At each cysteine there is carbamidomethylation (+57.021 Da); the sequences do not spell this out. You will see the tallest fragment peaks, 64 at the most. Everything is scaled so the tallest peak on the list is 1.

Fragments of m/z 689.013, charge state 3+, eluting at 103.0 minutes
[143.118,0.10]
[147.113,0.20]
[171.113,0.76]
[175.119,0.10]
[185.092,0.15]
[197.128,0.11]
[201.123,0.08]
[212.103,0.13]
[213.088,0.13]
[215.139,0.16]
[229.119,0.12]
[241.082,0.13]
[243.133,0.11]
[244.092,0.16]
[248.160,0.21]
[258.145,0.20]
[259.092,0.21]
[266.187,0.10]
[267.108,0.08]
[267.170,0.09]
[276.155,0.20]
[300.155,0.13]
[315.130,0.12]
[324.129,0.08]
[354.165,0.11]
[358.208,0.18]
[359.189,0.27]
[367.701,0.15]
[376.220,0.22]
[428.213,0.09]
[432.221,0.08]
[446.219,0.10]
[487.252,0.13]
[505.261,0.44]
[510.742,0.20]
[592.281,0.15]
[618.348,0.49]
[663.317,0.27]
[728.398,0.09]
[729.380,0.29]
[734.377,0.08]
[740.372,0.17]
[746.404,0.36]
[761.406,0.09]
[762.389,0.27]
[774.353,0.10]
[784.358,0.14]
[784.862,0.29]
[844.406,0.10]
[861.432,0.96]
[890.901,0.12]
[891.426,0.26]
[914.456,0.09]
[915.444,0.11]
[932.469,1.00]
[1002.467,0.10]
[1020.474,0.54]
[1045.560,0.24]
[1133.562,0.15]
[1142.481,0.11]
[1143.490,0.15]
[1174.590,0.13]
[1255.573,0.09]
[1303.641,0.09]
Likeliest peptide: [Gln->pyro-Glu]-QKHSQAVEELADQLEQTK - 0.99
Share of listed intensity explained: 74%
Bond coverage: 13 of 17
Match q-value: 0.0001
Protein: Myosin-9 (Myh9, Q8VDD5)
Residues: 1192-1209
Protein's organism: Mus musculus
Neutral mass: 2064.017 Da
Order not shown by the fragments: Q1-Q5
Peak annotations:
[143.118,0.10] [internal-AV-CO]
[147.113,0.20] [y1]
[171.113,0.76] [internal-AV]
[175.119,0.10] [none]
[185.092,0.15] [none]
[197.128,0.11] [none]
[201.123,0.08] [internal-VE-CO]
[212.103,0.13] [none]
[213.088,0.13] [none]
[215.139,0.16] [internal-EL-CO]
[229.119,0.12] [internal-VE]
[241.082,0.13] [internal-EE-H2O]
[243.133,0.11] [internal-EL]
[244.092,0.16] [internal-DQ]
[248.160,0.21] [y2]
[258.145,0.20] [none]
[259.092,0.21] [internal-EE]
[266.187,0.10] [none]
[267.108,0.08] [none]
[267.170,0.09] [none]
[276.155,0.20] [none]
[300.155,0.13] [internal-AVE]
[315.130,0.12] [internal-ADQ]
[324.129,0.08] [none]
[354.165,0.11] [none]
[358.208,0.18] [y3-H2O]
[359.189,0.27] [none]
[367.701,0.15] [none]
[376.220,0.22] [y3]
[428.213,0.09] [internal-QAVE]
[432.221,0.08] [none]
[446.219,0.10] [b8^2]
[487.252,0.13] [y4-H2O]
[505.261,0.44] [y4]
[510.742,0.20] [b9^2]
[592.281,0.15] [b5]
[618.348,0.49] [y5]
[663.317,0.27] [b6]
[728.398,0.09] [y6-H2O]
[729.380,0.29] [y6-NH3]
[734.377,0.08] [none]
[740.372,0.17] [none]
[746.404,0.36] [y6]
[761.406,0.09] [none]
[762.389,0.27] [b7]
[774.353,0.10] [none]
[784.358,0.14] [none]
[784.862,0.29] [none]
[844.406,0.10] [y7-NH3]
[861.432,0.96] [y7]
[890.901,0.12] [none]
[891.426,0.26] [b8]
[914.456,0.09] [y8-H2O]
[915.444,0.11] [y8-NH3]
[932.469,1.00] [y8]
[1002.467,0.10] [b9-H2O]
[1020.474,0.54] [b9]
[1045.560,0.24] [y9]
[1133.562,0.15] [b10]
[1142.481,0.11] [none]
[1143.490,0.15] [none]
[1174.590,0.13] [y10]
[1255.573,0.09] [none]
[1303.641,0.09] [y11]

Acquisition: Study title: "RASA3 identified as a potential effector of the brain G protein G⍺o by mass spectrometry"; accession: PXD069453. Sample: Mus musculus. Recorded for this sample: material: whole brain lysate immunoprecipitate; treatment: control IgG IP; extract: gel plug in-gel tryptic digest. Proteins were cut into peptides with trypsin. Fragmentation: HCD; instrument: Q Exactive Plus.